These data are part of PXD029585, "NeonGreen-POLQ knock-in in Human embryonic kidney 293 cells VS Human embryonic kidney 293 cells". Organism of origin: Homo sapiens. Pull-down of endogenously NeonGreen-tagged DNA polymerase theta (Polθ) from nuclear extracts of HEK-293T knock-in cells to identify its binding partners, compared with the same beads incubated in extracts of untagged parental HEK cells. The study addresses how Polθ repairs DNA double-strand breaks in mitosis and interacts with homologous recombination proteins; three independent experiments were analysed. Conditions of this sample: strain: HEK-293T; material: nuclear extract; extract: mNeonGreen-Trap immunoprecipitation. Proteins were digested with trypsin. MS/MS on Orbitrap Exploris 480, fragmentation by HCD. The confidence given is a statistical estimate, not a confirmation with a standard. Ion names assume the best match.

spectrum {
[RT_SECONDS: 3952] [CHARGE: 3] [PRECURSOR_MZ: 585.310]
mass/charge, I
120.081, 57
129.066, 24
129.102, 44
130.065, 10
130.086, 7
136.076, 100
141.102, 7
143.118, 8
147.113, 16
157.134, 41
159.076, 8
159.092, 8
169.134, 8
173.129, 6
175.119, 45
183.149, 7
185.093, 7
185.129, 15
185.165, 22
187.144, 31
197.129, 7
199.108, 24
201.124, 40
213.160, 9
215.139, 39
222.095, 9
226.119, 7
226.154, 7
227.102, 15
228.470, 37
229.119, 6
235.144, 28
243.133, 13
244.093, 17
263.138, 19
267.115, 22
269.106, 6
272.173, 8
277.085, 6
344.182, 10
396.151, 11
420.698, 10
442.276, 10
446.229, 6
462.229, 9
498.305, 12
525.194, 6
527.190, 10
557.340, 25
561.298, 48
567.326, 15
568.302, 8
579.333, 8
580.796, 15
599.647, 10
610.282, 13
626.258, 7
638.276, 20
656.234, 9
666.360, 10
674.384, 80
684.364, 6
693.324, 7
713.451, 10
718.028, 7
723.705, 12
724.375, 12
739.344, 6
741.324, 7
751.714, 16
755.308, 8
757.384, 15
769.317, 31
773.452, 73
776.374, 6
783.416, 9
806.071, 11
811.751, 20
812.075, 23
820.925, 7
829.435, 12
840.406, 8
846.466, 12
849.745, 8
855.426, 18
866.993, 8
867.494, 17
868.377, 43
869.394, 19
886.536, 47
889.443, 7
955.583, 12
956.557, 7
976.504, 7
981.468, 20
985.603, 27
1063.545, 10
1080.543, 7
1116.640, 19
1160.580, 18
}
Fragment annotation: 462.229 y4, 561.298 y5 +V, 674.384 y6 +I, 773.452 y7 +V, 886.536 y8 +I, 985.603 y9 +V, 1116.640 y10 +M, 820.925 y14^2, 243.133 b2 +LE, 638.276 b5 +EEH, 769.317 b6 +M, 868.377 b7 +V, 981.468 b8 +I, 1080.543 b9 +V, 215.139 a2, 344.182 a3, 610.282 a5, 741.324 a6, 396.151 int EEH, 525.194 int EEEH, 527.190 int EEHM
Leading candidate: LEEEHMVIVIVRDTA [99%]
Modifications: none; Monoisotopic mass: 1752.9080 Da; Matched intensity: 31%; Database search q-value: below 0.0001; Source protein: Putative RNA-binding protein 15B (RBM15B, Q8NDT2); Location: 876-890; Observed mass: 1752.908 Da; Order not fixed by the main ion series: E3-H5, R12-A15